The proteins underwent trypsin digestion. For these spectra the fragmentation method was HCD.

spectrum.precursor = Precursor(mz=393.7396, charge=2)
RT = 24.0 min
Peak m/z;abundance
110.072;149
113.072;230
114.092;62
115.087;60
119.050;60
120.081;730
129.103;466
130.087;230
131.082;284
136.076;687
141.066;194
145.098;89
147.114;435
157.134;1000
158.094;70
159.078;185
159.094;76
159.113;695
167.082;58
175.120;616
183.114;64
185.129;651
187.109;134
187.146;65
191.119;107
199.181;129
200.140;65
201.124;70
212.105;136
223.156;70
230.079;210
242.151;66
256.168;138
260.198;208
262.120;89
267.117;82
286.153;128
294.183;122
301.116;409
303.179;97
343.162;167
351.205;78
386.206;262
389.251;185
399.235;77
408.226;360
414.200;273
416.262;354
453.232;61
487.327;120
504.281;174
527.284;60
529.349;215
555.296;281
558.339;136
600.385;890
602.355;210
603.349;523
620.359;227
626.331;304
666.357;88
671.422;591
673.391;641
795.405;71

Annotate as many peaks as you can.
129.103	y1-H2O
130.087	y1-NH3
147.114	y1
157.134	a2
185.129	b2
260.198	y2
301.116	int(ADN)
343.162	int(DNI)
386.206	a4
414.200	b4
487.327	y4
527.284	b5
602.355	y5
673.391	y6

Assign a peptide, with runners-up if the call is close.
#1 IADNIIK [0.90]

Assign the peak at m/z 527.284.
The ion observed at m/z 527.284 is b5. It represents the first 5 residues (IADNI), charge 1+.

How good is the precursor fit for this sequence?
Referenced to the computed m/z of 393.7396, the error is -0.1 ppm.